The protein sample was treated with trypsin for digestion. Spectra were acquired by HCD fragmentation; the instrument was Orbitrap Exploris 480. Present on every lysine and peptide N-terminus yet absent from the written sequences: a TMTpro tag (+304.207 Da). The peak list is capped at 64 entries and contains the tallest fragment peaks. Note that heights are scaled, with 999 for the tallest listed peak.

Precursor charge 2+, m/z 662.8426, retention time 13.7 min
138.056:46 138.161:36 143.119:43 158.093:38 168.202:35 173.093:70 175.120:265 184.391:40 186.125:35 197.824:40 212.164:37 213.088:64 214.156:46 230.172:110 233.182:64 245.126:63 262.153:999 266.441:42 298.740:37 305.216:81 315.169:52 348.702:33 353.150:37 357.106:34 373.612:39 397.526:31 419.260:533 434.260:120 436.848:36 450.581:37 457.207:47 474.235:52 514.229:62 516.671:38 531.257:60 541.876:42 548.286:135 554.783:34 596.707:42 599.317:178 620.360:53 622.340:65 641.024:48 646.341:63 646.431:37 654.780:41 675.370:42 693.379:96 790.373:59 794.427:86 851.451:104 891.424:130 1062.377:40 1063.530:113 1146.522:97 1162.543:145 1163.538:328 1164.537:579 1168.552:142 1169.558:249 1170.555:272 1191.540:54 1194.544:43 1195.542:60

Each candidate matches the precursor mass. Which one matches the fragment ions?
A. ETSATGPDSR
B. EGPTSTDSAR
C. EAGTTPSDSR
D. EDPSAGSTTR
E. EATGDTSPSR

ETSATGPDSR, option A. In terms of matched b and y ions, the counts are 12 for A, 3 for B, 5 for C, 4 for D and 5 for E.

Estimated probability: 99%
Assignments: 262.153 y2 | 175.120 y1 | 891.424 y9 | 434.260 b1 | 1063.530 b8 | 851.451 b6 | 693.379 b4 | 794.427 b5 | 305.216 intact tag | 622.340 b3 | 245.126 y2-NH3 | 514.229 y5-NH3 | 531.257 y5 | 790.373 y8 | 474.235 y4 | 457.207 y4-NH3 | 675.370 b4-H2O | 158.093 y1-NH3